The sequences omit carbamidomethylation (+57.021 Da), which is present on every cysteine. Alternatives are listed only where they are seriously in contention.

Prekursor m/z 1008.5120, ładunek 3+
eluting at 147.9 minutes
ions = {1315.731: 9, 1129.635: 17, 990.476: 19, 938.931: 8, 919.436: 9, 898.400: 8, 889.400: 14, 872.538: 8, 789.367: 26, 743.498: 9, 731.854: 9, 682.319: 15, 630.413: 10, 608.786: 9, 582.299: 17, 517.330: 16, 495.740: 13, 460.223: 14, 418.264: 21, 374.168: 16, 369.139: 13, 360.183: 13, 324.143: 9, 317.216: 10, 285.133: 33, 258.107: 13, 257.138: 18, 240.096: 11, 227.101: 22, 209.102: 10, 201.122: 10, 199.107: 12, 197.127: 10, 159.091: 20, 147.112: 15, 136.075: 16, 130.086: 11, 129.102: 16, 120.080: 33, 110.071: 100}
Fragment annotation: y1+ at 147.112, y3+ at 317.216, y4+ at 418.264, y5+ at 517.330, y6+ at 630.413, y7+ at 743.498, y8+ at 872.538, y10+ at 1129.635, y12+ at 1315.731, b2+ at 285.133, b5+ at 582.299, b6++ at 360.183, b8+ at 919.436, b8++ at 460.223, b9+ at 990.476, b9++ at 495.740, b11++ at 608.786, b12++ at 682.319, b13++ at 731.854, b14++ at 789.367, b16++ at 898.400, y1-H2O+ at 129.102, y1-NH3+ at 130.086, y4-NH3++ at 201.122, b16-H2O++ at 889.400, b17-H2O++ at 938.931, a2+ at 257.138, internal PE-CO at 199.107, internal HA at 209.102, internal PE at 227.101, internal EQ-H2O at 240.096, internal EQ at 258.107, internal PEF at 374.168, imm. H at 110.071, imm. F at 120.080
Interpretation: HFSPIHAEAPEFVDMSVEQEILVTGIK (very high, 99%)
Mods: none | Chemical formula: C137H211N33O42S | Precursor error: +1.0 ppm | Bond coverage: 19 of 26 | Source protein: ATP synthase subunit beta (bma-atp-2, A0A0H5SQ34) | Position in protein: 182-208

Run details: Organism(s): Brugia malayi. Experimental condition: material: microfilariae; time: microfilariae; treatment: PNGase F deglycosylation in 18O water; extract: total tryptic peptides (no enrichment). The proteins were cleaved with trypsin. Setup: Q Exactive, HCD.